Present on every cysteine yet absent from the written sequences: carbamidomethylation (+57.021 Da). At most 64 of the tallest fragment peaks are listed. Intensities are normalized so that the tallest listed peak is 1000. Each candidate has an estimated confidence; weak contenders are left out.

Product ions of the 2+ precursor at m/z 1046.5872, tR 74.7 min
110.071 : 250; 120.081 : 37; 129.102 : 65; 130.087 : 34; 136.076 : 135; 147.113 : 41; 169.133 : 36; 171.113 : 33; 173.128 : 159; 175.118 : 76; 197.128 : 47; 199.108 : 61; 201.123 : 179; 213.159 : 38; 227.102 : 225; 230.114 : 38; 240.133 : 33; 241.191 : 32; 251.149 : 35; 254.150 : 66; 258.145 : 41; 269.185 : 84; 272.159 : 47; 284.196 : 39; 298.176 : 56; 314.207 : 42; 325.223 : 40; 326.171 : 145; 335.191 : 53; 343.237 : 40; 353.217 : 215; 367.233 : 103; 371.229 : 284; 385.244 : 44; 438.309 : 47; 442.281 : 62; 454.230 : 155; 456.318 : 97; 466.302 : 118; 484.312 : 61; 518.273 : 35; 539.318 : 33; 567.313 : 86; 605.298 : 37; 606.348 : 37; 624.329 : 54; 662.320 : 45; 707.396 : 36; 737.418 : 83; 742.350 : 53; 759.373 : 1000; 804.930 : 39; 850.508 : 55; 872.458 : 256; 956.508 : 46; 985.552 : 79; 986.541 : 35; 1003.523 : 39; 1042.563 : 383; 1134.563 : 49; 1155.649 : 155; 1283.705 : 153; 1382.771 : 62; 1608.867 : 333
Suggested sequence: TVLGLPEVQLGLLPGSGGTQR
Probability correct: 0.99
Close rivals: none
PTMs: none | Monoisotopic mass: 2091.1688 Da | Explained intensity: 70% | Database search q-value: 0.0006 | Stretches of unproven order: T1-V2, P6-E7, G11-L12, G17-Q20
Peak labels: 759.373 (y(8)) | 1042.563 (y(11)) | 1608.867 (y(16)) | 371.229 (b(4)) | 872.458 (y(9)) | 227.102 (PE internal) | 353.217 (b(4)-18) | 201.123 (b(2)) | 173.128 (a(2)) | 454.230 (PEVQ internal) | 1155.649 (y(12)) | 1283.705 (y(13)) | 326.171 (PEV internal) | 466.302 (b(5)-18) | 456.318 (a(5)) | 567.313 (PEVQL internal) | 175.118 (y(1)) | 1382.771 (y(14)) | 484.312 (b(5)) | 199.108 (PE-28 internal) | 742.350 (y(8)-17) | 662.320 (y(7)) | 314.207 (b(3)) | 804.930 (y(16)(2+)) | 284.196 (LGL internal) | 213.159 (VL internal) | 230.114 (TQ internal) | 605.298 (y(6)) | 518.273 (y(5)) | 171.113 (LG internal)

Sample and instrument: Proteins were subjected to digestion with trypsin. Spectra were recorded on Q Exactive HF using HCD fragmentation.